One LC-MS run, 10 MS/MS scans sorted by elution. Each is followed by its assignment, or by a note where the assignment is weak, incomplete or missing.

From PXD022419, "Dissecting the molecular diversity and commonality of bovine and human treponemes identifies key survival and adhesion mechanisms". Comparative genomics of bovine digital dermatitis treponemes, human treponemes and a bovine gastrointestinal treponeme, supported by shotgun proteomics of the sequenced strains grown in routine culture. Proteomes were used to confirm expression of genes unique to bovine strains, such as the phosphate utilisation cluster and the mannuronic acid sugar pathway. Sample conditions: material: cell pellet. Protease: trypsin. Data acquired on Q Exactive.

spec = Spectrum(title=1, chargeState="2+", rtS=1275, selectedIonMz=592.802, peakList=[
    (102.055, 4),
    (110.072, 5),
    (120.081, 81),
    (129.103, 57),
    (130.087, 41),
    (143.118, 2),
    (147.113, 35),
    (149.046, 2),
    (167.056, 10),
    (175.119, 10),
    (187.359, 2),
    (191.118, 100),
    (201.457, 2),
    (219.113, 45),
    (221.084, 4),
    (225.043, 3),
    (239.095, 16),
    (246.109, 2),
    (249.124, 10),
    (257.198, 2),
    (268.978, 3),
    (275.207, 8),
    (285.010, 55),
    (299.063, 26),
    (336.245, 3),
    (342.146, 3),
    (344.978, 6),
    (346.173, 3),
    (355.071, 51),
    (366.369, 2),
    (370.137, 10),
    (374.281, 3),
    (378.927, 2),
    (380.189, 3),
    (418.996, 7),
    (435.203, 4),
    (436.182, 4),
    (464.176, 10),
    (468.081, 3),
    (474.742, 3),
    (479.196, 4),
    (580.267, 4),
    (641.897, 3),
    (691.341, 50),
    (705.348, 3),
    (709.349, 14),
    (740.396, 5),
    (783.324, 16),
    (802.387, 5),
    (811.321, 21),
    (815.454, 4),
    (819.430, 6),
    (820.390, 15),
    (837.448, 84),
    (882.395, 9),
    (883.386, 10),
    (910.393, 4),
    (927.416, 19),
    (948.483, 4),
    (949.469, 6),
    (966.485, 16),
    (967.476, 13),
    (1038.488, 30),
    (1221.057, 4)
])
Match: AFEPNTEVKK and a sodium ion in place of a proton (+21.982 Da), position not fixed by the fragments
Confidence: very likely, 90%
Marked peaks:
  102.055 imm. E
  120.081 imm. F
  129.103 y1-H2O+
  130.087 y1-NH3+
  147.113 y1+
  191.118 a2+
  219.113 b2+
  257.198 y2-H2O+
  275.207 y2+
  374.281 y3+
  464.176 internal-PNTE(na)
  474.742 y8-H2O++
  691.341 internal-PNTE(na)VK
  740.396 y6+
  811.321 b7+
  819.430 y7-H2O+
  837.448 y7+
  882.395 a8+
  910.393 b8+
  948.483 y8-H2O+
  949.469 y8-NH3+
  966.485 y8+
  1038.488 b9+

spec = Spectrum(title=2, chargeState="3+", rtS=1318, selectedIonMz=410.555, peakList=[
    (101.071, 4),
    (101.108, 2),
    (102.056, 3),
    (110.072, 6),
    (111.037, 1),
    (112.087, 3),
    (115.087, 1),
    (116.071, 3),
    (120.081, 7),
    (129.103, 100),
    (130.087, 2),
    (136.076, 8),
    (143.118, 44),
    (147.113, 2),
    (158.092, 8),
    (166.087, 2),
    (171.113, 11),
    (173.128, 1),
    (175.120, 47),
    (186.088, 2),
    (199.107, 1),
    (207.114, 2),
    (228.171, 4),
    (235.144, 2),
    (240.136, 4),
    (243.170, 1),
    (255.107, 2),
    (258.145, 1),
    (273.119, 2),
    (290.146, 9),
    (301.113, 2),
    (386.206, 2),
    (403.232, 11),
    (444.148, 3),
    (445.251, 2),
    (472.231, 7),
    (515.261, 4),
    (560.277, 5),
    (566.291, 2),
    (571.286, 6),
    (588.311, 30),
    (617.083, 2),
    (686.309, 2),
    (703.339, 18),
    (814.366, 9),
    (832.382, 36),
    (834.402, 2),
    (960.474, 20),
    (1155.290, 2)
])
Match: VAVKEN(deam)GQLDR
Confidence: near certain, 99%
Marked peaks:
  101.071 imm. Q
  101.108 imm. K
  102.056 imm. E
  112.087 imm. R-NH3
  143.118 a2+
  158.092 y1-NH3+
  171.113 b2+
  175.120 y1+
  186.088 internal-GQ
  228.171 internal-VK
  240.136 internal-KE-H2O
  258.145 internal-KE
  273.119 y2-NH3+
  290.146 y2+
  301.113 internal-N(deam)GQ
  386.206 y3-NH3+
  403.232 y3+
  472.231 y8-NH3++
  571.286 y5-NH3+
  588.311 y5+
  686.309 y6-NH3+
  703.339 y6+
  814.366 y7-H2O+
  832.382 y7+
  960.474 y8+

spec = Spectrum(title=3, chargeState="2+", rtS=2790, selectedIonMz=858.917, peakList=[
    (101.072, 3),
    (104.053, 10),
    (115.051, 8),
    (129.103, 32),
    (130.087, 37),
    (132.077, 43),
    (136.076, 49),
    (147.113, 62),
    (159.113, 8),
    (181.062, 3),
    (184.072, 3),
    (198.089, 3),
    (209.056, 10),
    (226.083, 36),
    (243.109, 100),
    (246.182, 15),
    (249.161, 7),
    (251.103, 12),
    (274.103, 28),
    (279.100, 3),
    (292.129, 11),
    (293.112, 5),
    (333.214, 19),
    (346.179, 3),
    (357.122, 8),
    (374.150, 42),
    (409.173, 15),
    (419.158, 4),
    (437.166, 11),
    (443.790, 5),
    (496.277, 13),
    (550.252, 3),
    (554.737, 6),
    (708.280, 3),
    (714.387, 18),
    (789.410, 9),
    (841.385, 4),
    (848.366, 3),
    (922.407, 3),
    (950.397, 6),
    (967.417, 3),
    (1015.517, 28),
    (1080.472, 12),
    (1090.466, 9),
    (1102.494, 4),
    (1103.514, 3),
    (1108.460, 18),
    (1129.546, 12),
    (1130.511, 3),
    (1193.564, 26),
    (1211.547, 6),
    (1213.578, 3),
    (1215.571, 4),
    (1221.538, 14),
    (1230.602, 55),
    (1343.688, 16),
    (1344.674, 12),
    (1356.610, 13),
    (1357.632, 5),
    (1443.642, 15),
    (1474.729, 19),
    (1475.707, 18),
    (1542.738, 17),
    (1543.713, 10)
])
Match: NQMITNPEGTIYSVK + a sodium ion in place of a proton (+21.982 Da) (site open)
Confidence: very likely, 90%
Marked peaks:
  101.072 imm. Q
  104.053 imm. M
  129.103 y1-H2O+
  130.087 y1-NH3+
  136.076 imm. Y
  147.113 y1+
  209.056 internal-E(na)G
  226.083 b2-NH3+
  243.109 b2+
  246.182 y2+
  251.103 internal-YS
  333.214 y3+
  346.179 internal-MIT
  357.122 b3-NH3+
  374.150 b3+
  496.277 y4+
  922.407 a8+
  950.397 b8+
  1015.517 y9+
  1080.472 a10+
  1090.466 b10-H2O+
  1108.460 b10+
  1129.546 y10+
  1213.578 y11-NH3+
  1230.602 y11+
  1343.688 y12+
  1474.729 y13+

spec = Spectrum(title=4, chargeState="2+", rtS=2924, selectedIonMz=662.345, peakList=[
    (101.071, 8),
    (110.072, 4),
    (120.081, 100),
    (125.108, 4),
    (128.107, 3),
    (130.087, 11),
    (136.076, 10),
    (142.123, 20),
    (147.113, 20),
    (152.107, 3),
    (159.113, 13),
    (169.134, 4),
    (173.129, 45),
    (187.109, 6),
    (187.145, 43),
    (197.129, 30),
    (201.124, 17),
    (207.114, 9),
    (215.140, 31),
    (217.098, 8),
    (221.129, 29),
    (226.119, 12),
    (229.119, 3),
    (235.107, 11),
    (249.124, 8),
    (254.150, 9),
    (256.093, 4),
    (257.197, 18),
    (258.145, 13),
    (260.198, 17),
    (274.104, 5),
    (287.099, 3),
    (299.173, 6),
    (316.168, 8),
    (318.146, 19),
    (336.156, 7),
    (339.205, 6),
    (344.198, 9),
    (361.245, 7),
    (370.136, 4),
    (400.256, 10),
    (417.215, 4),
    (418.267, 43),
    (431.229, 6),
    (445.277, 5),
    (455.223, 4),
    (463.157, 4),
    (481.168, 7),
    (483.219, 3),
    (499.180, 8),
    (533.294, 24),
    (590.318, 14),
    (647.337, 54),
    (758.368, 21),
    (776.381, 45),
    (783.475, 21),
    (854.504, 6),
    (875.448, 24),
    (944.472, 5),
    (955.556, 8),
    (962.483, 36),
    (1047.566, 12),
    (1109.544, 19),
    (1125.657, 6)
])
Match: ITFSVEGGN(deam)GTLK
Confidence: near certain, 99%
Marked peaks:
  120.081 imm. F
  130.087 y1-NH3+
  147.113 y1+
  159.113 internal-SV-CO
  187.109 internal-SV
  187.145 a2+
  197.129 b2-H2O+
  201.124 internal-VE-CO
  207.114 internal-FS-CO
  215.140 b2+
  217.098 internal-FS-H2O
  221.129 internal-TF-CO
  229.119 internal-VE
  235.107 internal-FS
  249.124 internal-TF
  256.093 internal-N(deam)GT-H2O
  260.198 y2+
  274.104 internal-N(deam)GT
  287.099 internal-GGN(deam)G
  318.146 internal-TFS-H2O
  336.156 internal-TFS
  344.198 b3-H2O+
  361.245 y3+
  400.256 y4-H2O+
  418.267 y4+
  431.229 b4-H2O+
  533.294 y5+
  590.318 y6+
  647.337 y7+
  758.368 y8-H2O+
  776.381 y8+
  875.448 y9+
  944.472 y10-H2O+
  962.483 y10+
  1109.544 y11+

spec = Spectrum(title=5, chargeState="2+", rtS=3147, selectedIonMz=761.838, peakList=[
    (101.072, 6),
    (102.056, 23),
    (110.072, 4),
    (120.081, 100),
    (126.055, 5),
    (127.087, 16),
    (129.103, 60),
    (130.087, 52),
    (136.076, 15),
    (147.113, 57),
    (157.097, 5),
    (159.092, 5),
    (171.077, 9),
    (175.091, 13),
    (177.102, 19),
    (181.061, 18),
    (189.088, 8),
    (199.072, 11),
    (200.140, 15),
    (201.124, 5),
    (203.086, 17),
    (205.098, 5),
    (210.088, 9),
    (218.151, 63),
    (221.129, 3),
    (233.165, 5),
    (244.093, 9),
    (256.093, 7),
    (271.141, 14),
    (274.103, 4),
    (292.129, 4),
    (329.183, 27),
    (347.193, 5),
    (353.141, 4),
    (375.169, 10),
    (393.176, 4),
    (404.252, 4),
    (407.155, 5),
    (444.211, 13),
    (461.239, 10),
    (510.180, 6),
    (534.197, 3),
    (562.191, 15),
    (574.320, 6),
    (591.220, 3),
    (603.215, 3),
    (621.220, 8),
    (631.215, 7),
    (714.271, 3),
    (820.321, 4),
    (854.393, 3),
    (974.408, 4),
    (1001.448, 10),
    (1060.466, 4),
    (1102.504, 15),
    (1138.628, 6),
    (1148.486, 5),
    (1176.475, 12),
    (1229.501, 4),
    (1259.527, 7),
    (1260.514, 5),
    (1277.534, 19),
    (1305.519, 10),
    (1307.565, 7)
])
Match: ESGFTFEELNEAK and a sodium ion in place of a proton (+21.982 Da), position not fixed by the fragments
Confidence: very likely, 90%
Marked peaks:
  102.056 a1+
  120.081 imm. F
  129.103 y1-H2O+
  130.087 y1-NH3+
  147.113 y1+
  177.102 internal-GF-CO
  189.088 a2+
  199.072 b2-H2O+
  200.140 y2-H2O+
  201.124 y2-NH3+
  205.098 internal-GF
  218.151 y2+
  244.093 internal-NE
  256.093 b3-H2O+
  274.103 b3+
  292.129 internal-SGF
  329.183 y3-H2O+
  347.193 y3+
  393.176 internal-SGFT
  444.211 y4-NH3+
  461.239 y4+
  574.320 y5+
  820.321 b7+
  854.393 y7+
  1001.448 y8+
  1102.504 y9+
  1148.486 a10+
  1176.475 b10+
  1277.534 a11+
  1305.519 b11+

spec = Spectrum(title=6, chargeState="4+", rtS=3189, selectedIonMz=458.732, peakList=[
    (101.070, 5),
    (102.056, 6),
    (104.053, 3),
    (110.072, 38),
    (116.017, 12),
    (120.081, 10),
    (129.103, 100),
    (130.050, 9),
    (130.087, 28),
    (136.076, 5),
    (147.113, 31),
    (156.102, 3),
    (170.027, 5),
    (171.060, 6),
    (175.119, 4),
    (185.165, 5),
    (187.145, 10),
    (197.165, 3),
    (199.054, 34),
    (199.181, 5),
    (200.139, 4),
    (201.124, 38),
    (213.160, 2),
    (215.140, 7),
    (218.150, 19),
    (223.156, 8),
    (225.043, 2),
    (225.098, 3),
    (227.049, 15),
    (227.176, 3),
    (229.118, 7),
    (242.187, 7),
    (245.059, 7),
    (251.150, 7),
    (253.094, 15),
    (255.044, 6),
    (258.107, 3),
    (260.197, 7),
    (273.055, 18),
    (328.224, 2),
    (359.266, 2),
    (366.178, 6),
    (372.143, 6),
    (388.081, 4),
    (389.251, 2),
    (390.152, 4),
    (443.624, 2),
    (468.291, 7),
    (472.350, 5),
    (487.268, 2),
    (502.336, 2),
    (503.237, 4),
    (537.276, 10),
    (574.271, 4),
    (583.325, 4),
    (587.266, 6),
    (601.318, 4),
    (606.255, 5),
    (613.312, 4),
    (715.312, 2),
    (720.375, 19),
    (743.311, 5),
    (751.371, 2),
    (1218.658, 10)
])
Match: C(pyrocam)EDILKQEIHDHIAK
Confidence: likely, 75%
Marked peaks:
  101.070 imm. Q
  102.056 imm. E
  110.072 imm. H
  116.017 a1+
  129.103 y1-H2O+
  130.087 y1-NH3+
  147.113 y1+
  199.181 internal-IL-CO
  200.139 y2-H2O+
  201.124 y2-NH3+
  218.150 y2+
  223.156 internal-IH-CO
  225.098 internal-HD-CO
  227.176 internal-IL
  229.118 internal-DI
  242.187 internal-LK
  245.059 a2+
  251.150 internal-IH
  253.094 internal-HD
  255.044 b2-H2O+
  258.107 internal-QE
  273.055 b2+
  366.178 internal-IHD
  388.081 b3+
  390.152 internal-HDH
  468.291 y4+
  503.237 internal-IHDH
  537.276 y9-NH3++
  583.325 y5+
  601.318 y10-NH3++
  720.375 y6+
  1218.658 y10+

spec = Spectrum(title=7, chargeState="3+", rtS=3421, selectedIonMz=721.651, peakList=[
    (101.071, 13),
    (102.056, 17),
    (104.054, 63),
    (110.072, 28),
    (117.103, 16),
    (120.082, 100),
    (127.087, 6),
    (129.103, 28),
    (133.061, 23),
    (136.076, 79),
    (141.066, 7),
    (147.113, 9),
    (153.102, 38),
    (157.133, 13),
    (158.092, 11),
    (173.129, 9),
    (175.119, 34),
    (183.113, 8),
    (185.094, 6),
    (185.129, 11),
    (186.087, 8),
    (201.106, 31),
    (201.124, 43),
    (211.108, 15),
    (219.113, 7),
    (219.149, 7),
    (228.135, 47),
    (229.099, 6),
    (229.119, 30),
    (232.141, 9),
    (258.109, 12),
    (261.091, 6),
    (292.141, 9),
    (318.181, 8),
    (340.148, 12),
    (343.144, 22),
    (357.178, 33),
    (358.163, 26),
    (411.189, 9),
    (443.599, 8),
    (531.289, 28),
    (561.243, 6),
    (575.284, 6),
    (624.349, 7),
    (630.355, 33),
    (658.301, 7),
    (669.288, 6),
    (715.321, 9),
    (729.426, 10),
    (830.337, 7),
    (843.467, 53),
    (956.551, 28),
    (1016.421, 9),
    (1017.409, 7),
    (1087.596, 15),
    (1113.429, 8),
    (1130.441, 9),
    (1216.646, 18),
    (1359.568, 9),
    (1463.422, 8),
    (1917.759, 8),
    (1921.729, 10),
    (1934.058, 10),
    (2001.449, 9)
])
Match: VQEVAFMPMNADDGPHYGAN
Confidence: very likely, 90%
Marked peaks:
  101.071 imm. Q
  102.056 imm. E
  104.054 imm. M
  110.072 imm. H
  120.082 imm. F
  133.061 y1+
  136.076 imm. Y
  186.087 y2-H2O+
  201.106 internal-MP-CO
  201.124 internal-EV-CO
  211.108 b2-NH3+
  219.113 internal-AF
  228.135 b2+
  229.099 internal-MP
  229.119 internal-EV
  258.109 internal-QE
  292.141 internal-GPH
  318.181 internal-VAF
  340.148 b3-NH3+
  343.144 internal-PMN
  357.178 b3+
  358.163 y7++
  561.243 y5+
  658.301 y6+
  715.321 y7+
  830.337 y8+
  1016.421 y10+
  1113.429 y11-NH3+
  1130.441 y11+
  1917.759 y18-H2O+

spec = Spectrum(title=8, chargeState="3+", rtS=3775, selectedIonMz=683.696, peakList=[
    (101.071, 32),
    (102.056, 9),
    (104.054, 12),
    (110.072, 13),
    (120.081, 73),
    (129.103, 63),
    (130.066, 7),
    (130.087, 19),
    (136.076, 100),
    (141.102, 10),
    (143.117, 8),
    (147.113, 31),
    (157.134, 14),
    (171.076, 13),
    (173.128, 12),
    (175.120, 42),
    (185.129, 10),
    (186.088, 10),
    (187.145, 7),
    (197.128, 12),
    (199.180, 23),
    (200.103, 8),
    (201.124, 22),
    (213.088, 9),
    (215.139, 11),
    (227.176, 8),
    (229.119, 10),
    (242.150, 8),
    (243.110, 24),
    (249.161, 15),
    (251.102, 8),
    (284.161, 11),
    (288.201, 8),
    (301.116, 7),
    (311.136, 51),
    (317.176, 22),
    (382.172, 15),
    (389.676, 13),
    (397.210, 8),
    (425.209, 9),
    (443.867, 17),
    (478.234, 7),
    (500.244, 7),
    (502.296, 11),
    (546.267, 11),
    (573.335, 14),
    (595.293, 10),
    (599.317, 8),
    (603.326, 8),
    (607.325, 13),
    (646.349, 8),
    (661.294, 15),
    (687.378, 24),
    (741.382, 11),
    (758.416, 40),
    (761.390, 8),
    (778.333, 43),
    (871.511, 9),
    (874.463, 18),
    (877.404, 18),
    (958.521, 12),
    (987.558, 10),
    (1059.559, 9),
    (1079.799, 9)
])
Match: N(deam)YKDGQAVITSLANAGNALK
Confidence: very likely, 95%
Marked peaks:
  101.071 imm. Q
  129.103 y1-H2O+
  130.087 y1-NH3+
  136.076 imm. Y
  147.113 y1+
  243.110 internal-NAG
  251.102 a2+
  301.116 internal-DGQ
  389.676 b7++
  502.296 y5+
  546.267 b10++
  573.335 y6+
  687.378 y7+
  741.382 y8-NH3+
  758.416 y8+
  778.333 b7+
  871.511 y9+
  877.404 b8+
  958.521 y10+
  1059.559 y11+

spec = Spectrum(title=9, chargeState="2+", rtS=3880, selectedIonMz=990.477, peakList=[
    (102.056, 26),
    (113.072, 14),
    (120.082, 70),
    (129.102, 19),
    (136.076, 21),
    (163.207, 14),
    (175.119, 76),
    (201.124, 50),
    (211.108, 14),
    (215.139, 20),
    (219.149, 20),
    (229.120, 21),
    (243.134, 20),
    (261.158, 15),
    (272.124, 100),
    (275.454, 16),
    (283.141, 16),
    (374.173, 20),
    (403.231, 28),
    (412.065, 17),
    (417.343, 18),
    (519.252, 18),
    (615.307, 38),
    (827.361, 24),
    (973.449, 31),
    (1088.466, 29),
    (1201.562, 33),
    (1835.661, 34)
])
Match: VGDVFLM(ox)LDETQPDLDR selected as M+1
Confidence: very likely, 90%
Marked peaks:
  102.056 imm. E
  120.082 imm. F
  129.102 a2+
  175.119 y1+
  261.158 internal-FL
  272.124 b3+
  403.231 y3+
  615.307 y5+
  973.449 y8+
  1088.466 y9+
  1201.562 y10+

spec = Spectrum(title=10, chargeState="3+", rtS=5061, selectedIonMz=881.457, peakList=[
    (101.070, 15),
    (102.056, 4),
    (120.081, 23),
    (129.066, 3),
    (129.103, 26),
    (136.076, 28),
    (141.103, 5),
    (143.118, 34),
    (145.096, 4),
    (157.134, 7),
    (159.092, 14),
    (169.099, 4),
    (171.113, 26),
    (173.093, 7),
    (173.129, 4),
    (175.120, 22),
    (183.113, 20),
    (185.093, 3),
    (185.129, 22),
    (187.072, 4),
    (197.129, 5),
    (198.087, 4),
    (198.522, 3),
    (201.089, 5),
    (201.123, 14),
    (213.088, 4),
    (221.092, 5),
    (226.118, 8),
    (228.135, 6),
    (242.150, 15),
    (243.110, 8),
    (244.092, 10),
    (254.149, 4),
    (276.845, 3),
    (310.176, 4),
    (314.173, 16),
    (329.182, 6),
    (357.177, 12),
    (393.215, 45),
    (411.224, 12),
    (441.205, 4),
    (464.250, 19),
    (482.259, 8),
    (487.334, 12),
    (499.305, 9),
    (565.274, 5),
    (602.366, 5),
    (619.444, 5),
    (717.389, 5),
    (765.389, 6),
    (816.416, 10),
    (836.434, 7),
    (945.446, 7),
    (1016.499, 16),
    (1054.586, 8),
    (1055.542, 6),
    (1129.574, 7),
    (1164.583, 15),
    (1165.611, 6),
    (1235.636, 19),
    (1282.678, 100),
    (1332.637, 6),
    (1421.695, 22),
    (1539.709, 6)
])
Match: no peptide assigned